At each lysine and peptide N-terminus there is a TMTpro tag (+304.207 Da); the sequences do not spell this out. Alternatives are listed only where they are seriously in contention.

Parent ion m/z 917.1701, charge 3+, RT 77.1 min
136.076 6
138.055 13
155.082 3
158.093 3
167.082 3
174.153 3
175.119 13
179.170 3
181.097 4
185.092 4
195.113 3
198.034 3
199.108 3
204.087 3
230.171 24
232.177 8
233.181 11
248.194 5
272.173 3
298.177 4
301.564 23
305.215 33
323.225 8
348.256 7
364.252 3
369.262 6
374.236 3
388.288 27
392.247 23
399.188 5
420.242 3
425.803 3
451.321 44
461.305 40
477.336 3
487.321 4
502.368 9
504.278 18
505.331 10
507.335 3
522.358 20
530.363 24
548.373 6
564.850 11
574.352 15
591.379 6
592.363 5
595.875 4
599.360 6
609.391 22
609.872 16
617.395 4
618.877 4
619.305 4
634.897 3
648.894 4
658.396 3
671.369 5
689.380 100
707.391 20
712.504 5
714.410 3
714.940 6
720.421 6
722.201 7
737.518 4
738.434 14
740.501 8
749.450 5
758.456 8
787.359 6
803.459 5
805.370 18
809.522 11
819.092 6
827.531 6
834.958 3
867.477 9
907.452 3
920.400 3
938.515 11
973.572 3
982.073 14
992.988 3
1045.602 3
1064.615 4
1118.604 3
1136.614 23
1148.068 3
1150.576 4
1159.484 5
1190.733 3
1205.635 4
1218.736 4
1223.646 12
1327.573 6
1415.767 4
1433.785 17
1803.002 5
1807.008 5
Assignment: SLS[Phospho]DPKPLSPTAEESAK
ID confidence: almost certain, 98%
Modified residues: phosphorylation on S3
Formula: C99[13C]21H201N22[15N]6O41P
Bonds covered: 13 of 16
Neutral mass: 2748.488 Da
Stretches of unproven order: S3-D4, P5-K6, P10-T11
Explained peaks:
  167.08 internal SP-18
  181.10 internal PT-18
  185.09 internal SP
  199.11 internal PT
  298.18 internal PLS
  305.22 intact tag
  364.25 a1
  392.25 b1
  399.19 internal PTAE
  451.32 y1
  477.34 a2
  487.32 b2-18
  502.37 internal PK-28
  505.33 b2
  522.36 y2
  530.36 internal PK
  574.35 b3-98
  591.38 y3-18
  592.36 y3-17
  609.39 y3
  609.87 b6-98^2
  658.40 b7-98^2
  689.38 b4-98
  707.39 b7^2
  714.94 b8-98^2
  720.42 y4-18
  738.43 y4
  740.50 internal PKPL
  758.46 b9-98^2
  787.36 b4
  827.53 internal PKPLS
  867.48 y5
  938.52 y6
  982.07 y13^2
  1118.60 y8-18
  1136.61 y8
  1205.64 y9-18
  1218.74 b6-98
  1223.65 y9
  1415.77 y11-18
  1433.79 y11

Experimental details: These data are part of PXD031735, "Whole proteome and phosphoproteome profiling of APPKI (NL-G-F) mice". Sample: Mus musculus. Experimental condition: material: brain. The proteins were cleaved with trypsin. Which instrument and fragmentation? Q Exactive HF and HCD.